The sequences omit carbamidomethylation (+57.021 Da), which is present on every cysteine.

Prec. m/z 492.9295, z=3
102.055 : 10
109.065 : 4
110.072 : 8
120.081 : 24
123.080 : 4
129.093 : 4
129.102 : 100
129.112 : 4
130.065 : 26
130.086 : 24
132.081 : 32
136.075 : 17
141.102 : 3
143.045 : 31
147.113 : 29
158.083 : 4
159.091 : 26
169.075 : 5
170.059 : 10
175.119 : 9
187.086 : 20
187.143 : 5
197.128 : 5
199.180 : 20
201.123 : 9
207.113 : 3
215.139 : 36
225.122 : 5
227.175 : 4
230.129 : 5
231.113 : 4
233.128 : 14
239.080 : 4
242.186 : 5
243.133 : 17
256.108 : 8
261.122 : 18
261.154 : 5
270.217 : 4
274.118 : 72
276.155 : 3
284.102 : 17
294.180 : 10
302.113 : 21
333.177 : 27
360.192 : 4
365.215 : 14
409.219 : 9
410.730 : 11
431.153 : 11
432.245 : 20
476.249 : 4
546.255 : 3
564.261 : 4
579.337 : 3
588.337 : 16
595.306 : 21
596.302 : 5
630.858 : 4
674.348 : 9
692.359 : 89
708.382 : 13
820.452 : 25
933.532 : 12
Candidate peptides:
1. DWELIKPYVGEK (prob. 0.99)
Modified residues: none | Formula: C70H105N15O20 | Theoretical neutral mass: 1475.7660 Da | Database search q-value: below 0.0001 | Measured neutral mass: 1475.767 Da
Labelled peaks: 147.113 y1, 276.155 y2, 333.177 y3, 432.245 y4, 595.306 y5, 692.359 y6, 820.452 y7, 410.730 y7++, 933.532 y8, 588.337 y10++, 302.113 b2, 431.153 b3, 129.102 y1-H2O, 130.086 y1-NH3, 674.348 y6-H2O, 579.337 y10-H2O++, 284.102 b2-H2O, 274.118 a2, 199.180 internal LI-CO, 215.139 internal EL-CO, 225.122 internal EL-H2O, 227.175 internal LI, 233.128 internal PY-CO, 242.186 internal IK, 243.133 internal EL, 261.122 internal PY, 360.192 internal PYV, 546.255 internal PYVGE, 102.055 Imm-E, 136.075 Imm-Y, 159.091 Imm-W

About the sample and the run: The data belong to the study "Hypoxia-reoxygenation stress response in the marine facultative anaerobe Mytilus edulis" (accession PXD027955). Material from Mytilus edulis was analysed. Digestive gland mitochondria; Pro-Q Diamond phosphoprotein enrichment; short SDS-PAGE, in-gel reduction, alkylation, trypsin digestion, StageTip cleanup; nano-LC reversed phase ESI-MS/MS on Q Exactive Plus, label-free. Sample details: material: digestive gland mitochondria; extract: phosphoprotein enrichment; treatment: normoxic control. The enzyme used for digestion was trypsin.